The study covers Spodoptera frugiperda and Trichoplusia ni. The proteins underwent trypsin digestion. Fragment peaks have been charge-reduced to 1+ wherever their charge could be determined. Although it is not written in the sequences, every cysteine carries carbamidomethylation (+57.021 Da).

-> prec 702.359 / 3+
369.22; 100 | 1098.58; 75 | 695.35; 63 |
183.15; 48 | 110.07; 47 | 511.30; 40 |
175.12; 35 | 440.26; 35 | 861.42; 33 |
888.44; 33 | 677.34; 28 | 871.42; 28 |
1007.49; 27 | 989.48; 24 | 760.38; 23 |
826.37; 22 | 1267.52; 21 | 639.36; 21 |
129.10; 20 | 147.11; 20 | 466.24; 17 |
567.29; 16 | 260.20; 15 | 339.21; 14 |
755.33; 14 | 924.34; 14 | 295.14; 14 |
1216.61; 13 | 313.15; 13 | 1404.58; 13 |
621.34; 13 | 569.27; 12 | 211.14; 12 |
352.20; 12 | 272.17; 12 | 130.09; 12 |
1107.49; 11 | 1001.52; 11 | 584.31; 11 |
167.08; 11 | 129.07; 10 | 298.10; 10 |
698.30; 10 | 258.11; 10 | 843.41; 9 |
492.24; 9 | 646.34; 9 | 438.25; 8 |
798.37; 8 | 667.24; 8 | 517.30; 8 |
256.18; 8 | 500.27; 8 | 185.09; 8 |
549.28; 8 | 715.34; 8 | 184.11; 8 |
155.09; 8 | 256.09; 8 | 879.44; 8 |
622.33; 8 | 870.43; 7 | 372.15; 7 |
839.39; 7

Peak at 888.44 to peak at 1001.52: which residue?
The gap comes to 113.08. The residue that fits is leucine or isoleucine (L/I), residue mass 113.08.

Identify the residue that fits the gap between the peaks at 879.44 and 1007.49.
A difference of 128.05 is observed; it matches glutamine (Q), residue mass 128.06.

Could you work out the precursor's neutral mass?
Applying (m/z − 1.00728) × 3 yields 2104.055 Da.

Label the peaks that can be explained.
y1 +K at 147.11, y2 +L at 260.20, y4 +QE at 517.30, y5 +E at 646.34, y6 +N at 760.38, y7 +Q at 888.44, y8 +I at 1001.52, y9 +P at 1098.58, b2 +AG at 129.07, b5 +SLH at 466.24, b6 +T at 567.29, b7 +Q at 695.35, b9 +PS at 879.44, b10 +Q at 1007.49, y1-H2O at 129.10, y1-NH3 at 130.09, y4-NH3 at 500.27, y7-H2O at 870.43, y7-NH3 at 871.42, b6-H2O at 549.28, b7-H2O at 677.34, b9-H2O at 861.42, b10-H2O at 989.48, a5 at 438.25, int PS-H2O at 167.08, int PI-CO at 183.15, int PS at 185.09, int PI at 211.14, int EQ at 258.11, int QPS-H2O at 295.14, int QPS at 313.15, int QPI at 339.21, int LHT at 352.20, int QNE at 372.15, H immonium at 110.07

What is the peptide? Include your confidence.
{"AGSLHTQPSQPIQNEQELK": "99%"}

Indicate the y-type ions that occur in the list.
y1, y2, y4, y5, y6, y7, y8 and y9.